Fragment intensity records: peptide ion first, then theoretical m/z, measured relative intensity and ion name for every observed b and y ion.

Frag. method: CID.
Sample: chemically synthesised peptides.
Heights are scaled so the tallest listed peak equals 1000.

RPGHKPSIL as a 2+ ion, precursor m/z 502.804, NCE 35
245.186  37 y2
254.161  77 b2
279.186  6 y5++
288.672  17 b5++
311.183  11 b3
332.218  9 y3
337.198  31 b6++
380.714  56 b7++
424.753  293 y8++
429.271  281 y4
437.256  1000 b8++
448.242  118 b4
557.366  39 y5
576.336  395 b5
673.389  14 b6
694.425  8 y6
751.446  30 y7
760.421  5 b7
848.499  66 y8
873.505  9 b8

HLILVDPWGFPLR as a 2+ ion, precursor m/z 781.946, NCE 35
251.150  207 b2
288.203  3 y2
346.211  207 b6++
364.234  153 b3
385.256  81 y3
436.742  4 y7++
477.318  148 b4
516.287  4 b9++
532.324  29 y4
543.790  1 y9++
576.387  280 b5
589.346  51 y5
600.332  5 y10++
638.348  10 b11++
656.874  4 y11++
691.414  636 b6
713.416  24 y12++
775.425  19 y6
788.466  1 b7
872.478  1000 y7
974.546  29 b8
987.505  475 y8
1031.567  26 b9
1086.573  341 y9
1178.636  93 b10
1199.657  423 y10
1275.688  3 b11
1312.741  609 y11
1388.772  21 b12
1425.825  34 y12

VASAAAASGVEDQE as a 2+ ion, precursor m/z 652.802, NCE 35
258.145  60 b3
276.119  44 y2
329.182  22 b4
391.146  127 y3
400.219  162 b5
471.256  421 b6
520.189  622 y4
542.293  683 b7
619.257  77 y5
629.325  259 b8
676.278  439 y6
686.347  69 b9
763.310  1000 y7
785.415  743 b10
834.348  678 y8
905.385  303 y9
914.458  331 b11
976.422  92 y10
1029.485  136 b12
1047.459  66 y11
1134.491  14 y12
1157.543  241 b13